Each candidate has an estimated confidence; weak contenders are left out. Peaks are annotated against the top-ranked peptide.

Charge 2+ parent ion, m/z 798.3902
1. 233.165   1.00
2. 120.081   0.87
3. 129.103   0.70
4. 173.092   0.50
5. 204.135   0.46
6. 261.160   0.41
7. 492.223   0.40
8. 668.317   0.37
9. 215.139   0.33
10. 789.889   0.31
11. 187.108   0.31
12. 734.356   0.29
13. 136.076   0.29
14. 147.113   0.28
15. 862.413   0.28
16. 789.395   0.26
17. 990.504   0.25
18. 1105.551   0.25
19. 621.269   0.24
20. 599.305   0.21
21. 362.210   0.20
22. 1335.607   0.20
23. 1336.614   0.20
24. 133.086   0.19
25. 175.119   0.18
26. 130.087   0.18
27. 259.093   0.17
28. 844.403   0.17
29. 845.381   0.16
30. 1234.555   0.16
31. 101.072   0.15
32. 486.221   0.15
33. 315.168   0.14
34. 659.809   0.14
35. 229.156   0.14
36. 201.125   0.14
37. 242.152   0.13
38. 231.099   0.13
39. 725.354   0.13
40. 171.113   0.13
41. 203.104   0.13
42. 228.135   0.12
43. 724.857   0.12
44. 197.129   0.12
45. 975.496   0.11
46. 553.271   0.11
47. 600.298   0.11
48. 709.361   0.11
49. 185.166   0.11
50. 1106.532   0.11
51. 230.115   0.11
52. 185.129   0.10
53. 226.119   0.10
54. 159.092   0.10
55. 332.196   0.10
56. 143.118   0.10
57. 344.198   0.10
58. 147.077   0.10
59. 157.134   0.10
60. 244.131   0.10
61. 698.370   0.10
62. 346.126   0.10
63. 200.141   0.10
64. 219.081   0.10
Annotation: 147.113 y1, 204.135 y2, 332.196 y3, 492.223 y4, 621.269 y5, 734.356 y6, 862.413 y7, 990.504 y8, 1105.551 y9, 553.271 y9++, 1335.607 y11, 668.317 y11++, 724.857 y12++, 261.160 b2, 362.210 b3, 129.103 y1-H2O, 130.087 y1-NH3, 187.108 y2-NH3, 315.168 y3-NH3, 844.403 y7-H2O, 845.381 y7-NH3, 659.809 y11-NH3++, 344.198 b3-H2O, 233.165 a2, 789.395 precursor-H2O++, 789.889 precursor-NH3++, 197.129 internal-LT-H2O, 203.104 internal-TE-CO, 215.139 internal-LT, 231.099 internal-TE, 242.152 internal-QL, 244.131 internal-DK, 346.126 internal-TED, 101.072 immonium Q, 120.081 immonium F, 725.354 y12++ isotope, 1336.614 y11 isotope
Sequence: FLTEDKQLEC(cam)QGK
Confidence: 99%
Lower-ranked matches: -
Formula: C68H110N18O24S; Calculated monoisotopic mass: 1594.7661 Da; Precursor mass error: -0.2 ppm; Explained intensity: 71%; From protein: Photosystem I reaction center subunit N, chloroplastic (AXG93_2779s1190, A0A176W4N1); Position in protein: 138-150; Species: Marchantia polymorpha; Order not shown by the fragments: none

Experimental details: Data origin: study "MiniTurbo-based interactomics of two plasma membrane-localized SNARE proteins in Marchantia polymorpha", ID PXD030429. The biological material was derived from Marchantia polymorpha. enzyme=trypsin. Peptides were fragmented with HCD and the spectra were recorded on Q Exactive.